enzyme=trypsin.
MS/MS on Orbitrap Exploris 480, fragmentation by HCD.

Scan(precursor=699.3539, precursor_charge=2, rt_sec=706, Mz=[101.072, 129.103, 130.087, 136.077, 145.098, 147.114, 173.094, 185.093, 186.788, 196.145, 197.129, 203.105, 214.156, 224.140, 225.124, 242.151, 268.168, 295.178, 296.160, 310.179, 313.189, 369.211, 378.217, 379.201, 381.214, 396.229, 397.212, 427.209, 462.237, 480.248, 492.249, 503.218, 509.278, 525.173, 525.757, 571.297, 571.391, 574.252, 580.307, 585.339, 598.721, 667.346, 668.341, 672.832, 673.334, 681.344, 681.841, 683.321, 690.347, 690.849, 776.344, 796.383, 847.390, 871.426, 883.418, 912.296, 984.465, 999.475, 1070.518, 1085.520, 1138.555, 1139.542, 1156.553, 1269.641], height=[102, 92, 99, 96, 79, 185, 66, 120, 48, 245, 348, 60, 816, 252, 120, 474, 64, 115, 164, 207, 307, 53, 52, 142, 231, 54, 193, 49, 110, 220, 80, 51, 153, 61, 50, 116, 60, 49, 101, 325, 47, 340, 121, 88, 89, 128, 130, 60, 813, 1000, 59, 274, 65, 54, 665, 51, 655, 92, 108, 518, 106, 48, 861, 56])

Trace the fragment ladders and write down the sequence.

The precursor at m/z 699.3539 with charge 2+ has a neutral mass of 1396.693 Da.

For the y series, read from the C-terminus and start from water plus a proton (19.018):
y1 147.114: +128.096 = K
y2 310.179: +163.065 = Y
y3 381.214: +71.035 = A
y4 509.278: +128.064 = Q
y5 580.307: +71.029 = A
y6 667.346: +87.039 = S
y7 796.383: +129.037 = E
y8 883.418: +87.035 = S
y9 984.465: +101.047 = T
y10 1085.520: +101.055 = T
y11 1156.553: +71.033 = A
y12 1269.641: +113.088 = L/I
Mass difference, last y ion to MH+: 128.06 = Q

b-ion series, N-terminus onward, starting at 1.007 (a proton):
b2 242.151: +241.144 = possibly L/I + Q (order not shown)
b3 313.189: +71.038 = A

Sequence matched: QLATTSESAQAYK (theoretical mass 1396.683 Da). Note that the steps do not separate L from I.

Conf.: high, 99%
Annotated peaks: a1 = 101.072; y1-H2O = 129.103; y1-NH3 = 130.087; imm Y = 136.077; int. AT-CO = 145.098; y1 = 147.114; int. AT = 173.094; int. TT-H2O = 185.093; int. TT = 203.105; a2 = 214.156; b2-H2O = 224.140; b2-NH3 = 225.124; b2 = 242.151; b3-H2O = 295.178; b3-NH3 = 296.160; y2 = 310.179; b3 = 313.189; y3 = 381.214; b4-H2O = 396.229; b4-NH3 = 397.212; y4-NH3 = 492.249; y4 = 509.278; y5 = 580.307; y6 = 667.346; precursor-H2O++ = 690.347; precursor-NH3++ = 690.849; y7 = 796.383; b9-H2O = 871.426; y8 = 883.418; y9 = 984.465; b10-H2O = 999.475; b11-H2O = 1070.518; y10 = 1085.520; y11-H2O = 1138.555; y11-NH3 = 1139.542; y11 = 1156.553; y12 = 1269.641